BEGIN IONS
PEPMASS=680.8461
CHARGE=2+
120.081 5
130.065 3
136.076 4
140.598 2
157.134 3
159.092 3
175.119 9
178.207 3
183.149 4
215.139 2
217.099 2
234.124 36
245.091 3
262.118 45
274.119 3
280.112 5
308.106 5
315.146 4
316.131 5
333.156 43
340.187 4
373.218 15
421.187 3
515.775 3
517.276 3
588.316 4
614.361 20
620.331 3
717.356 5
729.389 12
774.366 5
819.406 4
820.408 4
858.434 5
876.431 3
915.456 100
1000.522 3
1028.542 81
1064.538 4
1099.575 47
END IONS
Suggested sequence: NFAIGQ[Deamidated]DIQPTR 0.99
Mods: deamidation on Q6; Molecular formula: C59H93N17O20; Monoisotopic mass: 1359.6783 Da; Backbone bonds with an ion: 8 of 11; Measured neutral mass: 1359.678 Da
Matched peaks: 120.081 immonium F | 175.119 y1+ | 234.124 a2+ | 245.091 b2-NH3+ | 262.118 b2+ | 315.146 b3-H2O+ | 316.131 b3-NH3+ | 333.156 b3+ | 373.218 y3+ | 614.361 y5+ | 729.389 y6+ | 858.434 y7+ | 915.456 y8+ | 1028.542 y9+ | 1099.575 y10+

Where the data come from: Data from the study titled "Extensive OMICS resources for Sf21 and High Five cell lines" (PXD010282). The study covers Spodoptera frugiperda and Trichoplusia ni. The sample: strain: High Five; material: cells; extract: tryptic peptides, high pH reversed-phase prefractionated; method: MaxQuant Andromeda peak list, HCD FTMS. Peptides were generated by digestion with trypsin. Charge deconvolution was applied to those fragments whose charge was readable.